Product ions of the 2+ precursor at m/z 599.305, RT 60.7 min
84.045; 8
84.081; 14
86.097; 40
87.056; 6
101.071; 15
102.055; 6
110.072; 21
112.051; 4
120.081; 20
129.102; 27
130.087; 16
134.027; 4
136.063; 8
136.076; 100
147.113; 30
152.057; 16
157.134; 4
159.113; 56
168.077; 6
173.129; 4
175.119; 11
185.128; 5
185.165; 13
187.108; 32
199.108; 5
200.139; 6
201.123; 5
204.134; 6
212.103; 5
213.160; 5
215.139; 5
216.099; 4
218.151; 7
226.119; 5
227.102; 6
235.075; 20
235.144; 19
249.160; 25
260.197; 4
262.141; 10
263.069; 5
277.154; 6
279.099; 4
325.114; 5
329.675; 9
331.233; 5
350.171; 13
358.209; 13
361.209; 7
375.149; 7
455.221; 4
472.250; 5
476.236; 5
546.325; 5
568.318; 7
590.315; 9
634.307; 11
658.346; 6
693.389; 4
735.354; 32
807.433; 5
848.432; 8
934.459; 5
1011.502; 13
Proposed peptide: SVYITGTDVDK
Chance of being right: 0.99
Mods: none
Theoretical neutral mass: 1196.5925 Da
Intensity explained: 57%
Bond coverage: 8 of 10
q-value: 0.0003
Organism: Caenorhabditis elegans
Measured neutral mass: 1196.595 Da
Assignments: 84.081 -> K-NH3 immonium; 86.097 -> L/I immonium; 129.102 -> y1-H2O; 130.087 -> y1-NH3; 136.076 -> Y immonium; 147.113 -> y1; 159.113 -> a2; 187.108 -> b2; 215.139 -> internal IT; 249.160 -> internal YI-CO; 262.141 -> y2; 277.154 -> internal YI; 350.171 -> b3; 361.209 -> y3; 375.149 -> internal TGTD; 476.236 -> y4; 634.307 -> y6; 735.354 -> y7; 848.432 -> y8; 1011.502 -> y9

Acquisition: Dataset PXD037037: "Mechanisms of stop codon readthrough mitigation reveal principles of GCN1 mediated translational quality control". The study covers Caenorhabditis elegans and Homo sapiens. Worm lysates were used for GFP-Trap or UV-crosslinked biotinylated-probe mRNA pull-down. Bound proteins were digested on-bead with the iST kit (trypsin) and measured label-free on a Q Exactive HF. The protease used was trypsin. The instrument in this experiment was Q Exactive HF; ions were fragmented by HCD.